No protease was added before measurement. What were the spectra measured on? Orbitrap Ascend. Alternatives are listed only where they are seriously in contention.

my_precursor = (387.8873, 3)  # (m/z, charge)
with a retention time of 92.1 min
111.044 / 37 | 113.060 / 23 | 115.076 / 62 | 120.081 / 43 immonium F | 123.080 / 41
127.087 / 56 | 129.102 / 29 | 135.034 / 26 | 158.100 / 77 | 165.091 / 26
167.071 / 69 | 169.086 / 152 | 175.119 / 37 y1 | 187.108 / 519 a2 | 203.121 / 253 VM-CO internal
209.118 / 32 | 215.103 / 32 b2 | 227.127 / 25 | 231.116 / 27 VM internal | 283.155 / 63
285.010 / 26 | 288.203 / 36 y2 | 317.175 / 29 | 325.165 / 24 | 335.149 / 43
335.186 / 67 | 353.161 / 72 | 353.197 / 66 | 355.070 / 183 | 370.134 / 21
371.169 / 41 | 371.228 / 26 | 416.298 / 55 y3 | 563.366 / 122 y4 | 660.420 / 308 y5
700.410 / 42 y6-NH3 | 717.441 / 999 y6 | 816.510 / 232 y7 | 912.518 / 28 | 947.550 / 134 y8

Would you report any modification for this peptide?
No, there is none to report.

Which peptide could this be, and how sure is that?
#1 DVMVGPFKLR, probability 99%

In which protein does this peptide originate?
PALM2-AKAP2 fusion protein (PALM2AKAP2, Q9Y2D5), residues 934 to 943.

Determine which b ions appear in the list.
b2.

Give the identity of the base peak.
m/z 717.441: y6, the last 6 residues (GPFKLR), charge 1+.

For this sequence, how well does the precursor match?
Calculated m/z: 387.8865; error: +2.1 ppm.